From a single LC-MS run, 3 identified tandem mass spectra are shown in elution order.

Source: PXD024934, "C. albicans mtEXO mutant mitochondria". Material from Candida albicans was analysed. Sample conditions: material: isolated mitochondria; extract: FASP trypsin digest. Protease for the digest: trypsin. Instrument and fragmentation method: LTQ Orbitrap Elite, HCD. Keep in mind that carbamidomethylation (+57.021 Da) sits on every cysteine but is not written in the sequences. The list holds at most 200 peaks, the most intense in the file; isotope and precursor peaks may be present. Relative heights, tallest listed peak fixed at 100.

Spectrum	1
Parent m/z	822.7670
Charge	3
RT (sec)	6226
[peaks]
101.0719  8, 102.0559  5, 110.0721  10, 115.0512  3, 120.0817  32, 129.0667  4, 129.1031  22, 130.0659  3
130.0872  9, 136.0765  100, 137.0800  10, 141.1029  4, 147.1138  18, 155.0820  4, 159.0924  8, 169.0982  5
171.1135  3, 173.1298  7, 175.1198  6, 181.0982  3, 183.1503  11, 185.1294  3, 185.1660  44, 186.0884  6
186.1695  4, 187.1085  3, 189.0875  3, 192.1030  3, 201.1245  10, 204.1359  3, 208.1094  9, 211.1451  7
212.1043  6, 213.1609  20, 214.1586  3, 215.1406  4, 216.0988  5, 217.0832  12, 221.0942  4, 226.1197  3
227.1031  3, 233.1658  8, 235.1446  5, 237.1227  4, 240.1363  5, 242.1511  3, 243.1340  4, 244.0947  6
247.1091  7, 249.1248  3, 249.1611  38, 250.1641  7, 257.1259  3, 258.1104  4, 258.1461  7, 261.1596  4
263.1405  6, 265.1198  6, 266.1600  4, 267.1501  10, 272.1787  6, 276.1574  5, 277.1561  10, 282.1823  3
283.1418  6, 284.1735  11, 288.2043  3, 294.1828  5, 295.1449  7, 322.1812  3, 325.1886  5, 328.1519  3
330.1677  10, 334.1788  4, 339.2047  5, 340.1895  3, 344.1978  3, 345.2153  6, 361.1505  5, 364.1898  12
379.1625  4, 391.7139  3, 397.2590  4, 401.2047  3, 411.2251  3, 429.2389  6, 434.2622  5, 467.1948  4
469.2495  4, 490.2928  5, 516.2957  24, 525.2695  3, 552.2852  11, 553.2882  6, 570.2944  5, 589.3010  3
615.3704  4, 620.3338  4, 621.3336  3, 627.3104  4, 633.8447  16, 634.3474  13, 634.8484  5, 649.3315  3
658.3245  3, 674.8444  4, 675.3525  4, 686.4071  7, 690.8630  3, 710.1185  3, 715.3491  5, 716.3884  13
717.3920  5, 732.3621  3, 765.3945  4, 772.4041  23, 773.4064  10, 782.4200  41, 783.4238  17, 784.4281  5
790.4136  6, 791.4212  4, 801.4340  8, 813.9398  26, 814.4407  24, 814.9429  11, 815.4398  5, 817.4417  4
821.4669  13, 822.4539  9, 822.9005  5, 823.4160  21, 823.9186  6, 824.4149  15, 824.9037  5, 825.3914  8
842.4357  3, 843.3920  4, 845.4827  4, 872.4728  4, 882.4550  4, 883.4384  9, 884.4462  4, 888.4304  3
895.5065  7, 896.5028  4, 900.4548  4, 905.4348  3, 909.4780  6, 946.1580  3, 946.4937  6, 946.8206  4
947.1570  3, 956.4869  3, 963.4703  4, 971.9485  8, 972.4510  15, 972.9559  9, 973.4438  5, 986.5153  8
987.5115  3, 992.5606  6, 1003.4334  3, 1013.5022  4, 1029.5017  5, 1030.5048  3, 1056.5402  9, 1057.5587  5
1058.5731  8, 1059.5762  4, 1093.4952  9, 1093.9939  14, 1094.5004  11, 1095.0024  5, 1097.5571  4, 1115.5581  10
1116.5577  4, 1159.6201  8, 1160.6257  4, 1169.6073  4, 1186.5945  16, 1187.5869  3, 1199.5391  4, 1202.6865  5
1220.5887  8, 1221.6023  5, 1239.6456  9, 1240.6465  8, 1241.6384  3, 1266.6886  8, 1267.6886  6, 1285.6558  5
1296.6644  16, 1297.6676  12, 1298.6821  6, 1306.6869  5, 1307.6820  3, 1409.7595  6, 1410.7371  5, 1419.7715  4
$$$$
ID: IVSELAEGAGQLGPLEQPYDIHK picked at isotope +2
Probability correct: 85%
Molecular formula: C110H174N28O36 | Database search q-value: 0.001
Marked peaks: 101.0719 = immonium Q, 102.0559 = immonium E, 110.0721 = immonium H, 129.1031 = y1-H2O, 130.0872 = y1-NH3, 136.0765 = immonium Y, 137.0800 = immonium Y isotope, 147.1138 = y1, 185.1660 = a2, 186.0884 = internal GAG, 186.1695 = a2 isotope, 213.1609 = b2, 257.1259 = internal AGQ, 258.1104 = internal AEG, 267.1501 = y2-NH3, 282.1823 = b3-H2O, 284.1735 = y2, 322.1812 = internal PLE-H2O, 330.1677 = internal SEL, 340.1895 = internal PLE, 397.2590 = y3, 401.2047 = internal SELA, 411.2251 = b4-H2O, 429.2389 = b4, 658.3245 = y5-NH3, 772.4041 = y6, 773.4064 = y6 isotope, 882.4550 = y7-H2O, 883.4384 = y7-NH3, 884.4462 = y7-NH3 isotope, 900.4548 = y7, 909.4780 = b10-H2O, 1029.5017 = y8, 1030.5048 = y8 isotope, 1239.6456 = y10, 1240.6465 = y10 isotope, 1296.6644 = y11, 1297.6676 = y11 isotope, 1298.6821 = y11 2nd isotope, 1409.7595 = y12

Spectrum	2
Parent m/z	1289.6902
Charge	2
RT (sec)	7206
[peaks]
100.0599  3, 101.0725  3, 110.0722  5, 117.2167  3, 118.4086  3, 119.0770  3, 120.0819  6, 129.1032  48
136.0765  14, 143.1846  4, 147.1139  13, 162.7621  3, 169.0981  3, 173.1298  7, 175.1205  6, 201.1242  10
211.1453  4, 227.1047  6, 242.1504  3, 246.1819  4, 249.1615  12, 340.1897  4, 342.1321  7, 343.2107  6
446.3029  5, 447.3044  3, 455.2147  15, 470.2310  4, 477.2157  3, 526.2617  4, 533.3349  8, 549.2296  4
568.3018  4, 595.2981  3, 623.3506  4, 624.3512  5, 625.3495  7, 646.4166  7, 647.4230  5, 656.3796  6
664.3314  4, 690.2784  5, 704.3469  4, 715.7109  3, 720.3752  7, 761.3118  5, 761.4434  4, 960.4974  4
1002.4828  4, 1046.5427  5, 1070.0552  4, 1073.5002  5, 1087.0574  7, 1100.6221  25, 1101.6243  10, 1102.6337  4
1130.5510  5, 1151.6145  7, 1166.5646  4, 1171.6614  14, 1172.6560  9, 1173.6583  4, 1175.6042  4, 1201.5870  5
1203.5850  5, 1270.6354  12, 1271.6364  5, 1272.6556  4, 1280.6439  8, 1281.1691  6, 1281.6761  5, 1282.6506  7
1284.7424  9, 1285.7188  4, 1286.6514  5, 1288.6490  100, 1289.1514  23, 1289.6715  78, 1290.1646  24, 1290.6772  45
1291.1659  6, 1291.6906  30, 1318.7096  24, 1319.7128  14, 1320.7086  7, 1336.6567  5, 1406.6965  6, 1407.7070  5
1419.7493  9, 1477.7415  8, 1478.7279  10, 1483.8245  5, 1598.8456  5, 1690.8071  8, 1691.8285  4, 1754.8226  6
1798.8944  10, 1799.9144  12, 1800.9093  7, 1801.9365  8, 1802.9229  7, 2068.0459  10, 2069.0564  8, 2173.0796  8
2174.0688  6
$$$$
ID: YIKPEDYANAQLAPELDLSTVVK picked at isotope +1
Probability correct: 99%
Molecular formula: C117H185N27O38 | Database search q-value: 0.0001
Marked peaks: 101.0725 = immonium Q, 129.1032 = y1-H2O, 136.0765 = immonium Y, 147.1139 = y1, 246.1819 = y2, 249.1615 = a2, 340.1897 = internal PEL, 342.1321 = internal PED, 446.3029 = y4, 447.3044 = y4 isotope, 455.2147 = internal PELD, 533.3349 = y5, 568.3018 = internal PELDL, 646.4166 = y6, 647.4230 = y6 isotope, 690.2784 = internal PEDYAN, 761.4434 = y7, 1087.0574 = y20++, 1100.6221 = y10, 1101.6243 = y10 isotope, 1102.6337 = y10 2nd isotope, 1171.6614 = y11, 1172.6560 = y11 isotope, 1173.6583 = y11 2nd isotope, 1284.7424 = y12, 1406.6965 = b12, 1407.7070 = b12 isotope, 1477.7415 = b13, 1483.8245 = y14, 1798.8944 = b16-H2O, 2173.0796 = y20, 2174.0688 = y20 isotope

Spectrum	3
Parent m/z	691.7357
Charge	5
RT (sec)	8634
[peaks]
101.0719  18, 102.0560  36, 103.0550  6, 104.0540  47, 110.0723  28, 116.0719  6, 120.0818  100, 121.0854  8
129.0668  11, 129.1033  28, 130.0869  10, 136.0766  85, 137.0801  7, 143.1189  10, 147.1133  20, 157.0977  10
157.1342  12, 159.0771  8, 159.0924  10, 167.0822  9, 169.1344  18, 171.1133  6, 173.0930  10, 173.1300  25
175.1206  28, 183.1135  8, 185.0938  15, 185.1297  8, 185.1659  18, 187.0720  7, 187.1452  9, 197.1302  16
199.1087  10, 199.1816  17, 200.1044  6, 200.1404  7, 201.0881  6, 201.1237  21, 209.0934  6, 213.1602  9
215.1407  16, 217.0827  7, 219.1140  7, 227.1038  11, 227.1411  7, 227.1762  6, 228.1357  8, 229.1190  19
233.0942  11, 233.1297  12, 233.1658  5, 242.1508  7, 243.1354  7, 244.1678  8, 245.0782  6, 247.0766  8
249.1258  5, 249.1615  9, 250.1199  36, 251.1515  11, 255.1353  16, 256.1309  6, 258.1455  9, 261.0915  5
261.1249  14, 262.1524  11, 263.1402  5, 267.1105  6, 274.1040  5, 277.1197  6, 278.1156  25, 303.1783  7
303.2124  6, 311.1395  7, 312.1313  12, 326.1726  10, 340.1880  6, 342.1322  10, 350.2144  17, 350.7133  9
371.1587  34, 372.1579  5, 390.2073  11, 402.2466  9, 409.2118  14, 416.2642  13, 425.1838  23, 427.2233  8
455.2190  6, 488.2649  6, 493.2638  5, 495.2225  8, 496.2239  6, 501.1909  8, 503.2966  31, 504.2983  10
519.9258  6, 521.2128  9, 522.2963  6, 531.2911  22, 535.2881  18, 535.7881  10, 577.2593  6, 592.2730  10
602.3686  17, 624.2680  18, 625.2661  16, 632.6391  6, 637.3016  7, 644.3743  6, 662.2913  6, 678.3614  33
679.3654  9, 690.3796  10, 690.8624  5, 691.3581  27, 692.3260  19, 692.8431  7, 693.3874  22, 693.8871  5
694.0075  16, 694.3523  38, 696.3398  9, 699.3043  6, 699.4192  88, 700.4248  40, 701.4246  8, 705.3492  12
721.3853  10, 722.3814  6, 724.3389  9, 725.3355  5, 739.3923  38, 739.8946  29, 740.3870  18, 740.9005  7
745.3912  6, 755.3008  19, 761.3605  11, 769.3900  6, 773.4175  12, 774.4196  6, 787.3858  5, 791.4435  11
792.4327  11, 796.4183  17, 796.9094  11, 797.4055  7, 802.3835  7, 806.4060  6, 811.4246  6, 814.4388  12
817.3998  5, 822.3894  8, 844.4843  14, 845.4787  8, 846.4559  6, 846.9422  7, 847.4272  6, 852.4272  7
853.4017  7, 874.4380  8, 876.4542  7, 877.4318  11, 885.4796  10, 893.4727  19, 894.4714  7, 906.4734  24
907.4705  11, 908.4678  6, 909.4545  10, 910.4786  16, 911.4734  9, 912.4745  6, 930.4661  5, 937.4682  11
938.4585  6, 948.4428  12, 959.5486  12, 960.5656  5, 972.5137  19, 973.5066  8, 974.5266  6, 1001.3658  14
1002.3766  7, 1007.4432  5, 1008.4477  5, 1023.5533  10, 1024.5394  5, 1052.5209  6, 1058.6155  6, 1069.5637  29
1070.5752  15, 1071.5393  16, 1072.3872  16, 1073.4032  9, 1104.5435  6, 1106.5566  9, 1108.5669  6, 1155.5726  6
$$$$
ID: NYFAEVEQAAFSPAHTVPYMEPSADPVLQSR picked at isotope +3
Probability correct: 85%
Molecular formula: C155H227N39O49S | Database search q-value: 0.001
Marked peaks: 101.0719 = immonium Q, 102.0560 = immonium E, 104.0540 = immonium M, 110.0723 = immonium H, 120.0818 = immonium F, 121.0854 = immonium F isotope, 136.0766 = immonium Y, 137.0801 = immonium Y isotope, 175.1206 = y1, 250.1199 = a2, 256.1309 = internal SPA, 261.0915 = b2-NH3, 262.1524 = y2, 274.1040 = internal SAD, 278.1156 = b2, 350.2144 = y6++, 350.7133 = y6++ isotope, 371.1587 = internal PSAD, 390.2073 = y3, 425.1838 = b3, 503.2966 = y4, 504.2983 = y4 isotope, 521.2128 = internal PYME, 535.2881 = y10++, 535.7881 = y10++ isotope, 602.3686 = y5, 696.3398 = a6, 699.4192 = y6, 700.4248 = y6 isotope, 701.4246 = y6 2nd isotope, 724.3389 = b6, 725.3355 = b6 isotope, 796.4183 = y7-H2O, 814.4388 = y7, 885.4796 = y8, 972.5137 = y9, 1069.5637 = y10, 1070.5752 = y10 isotope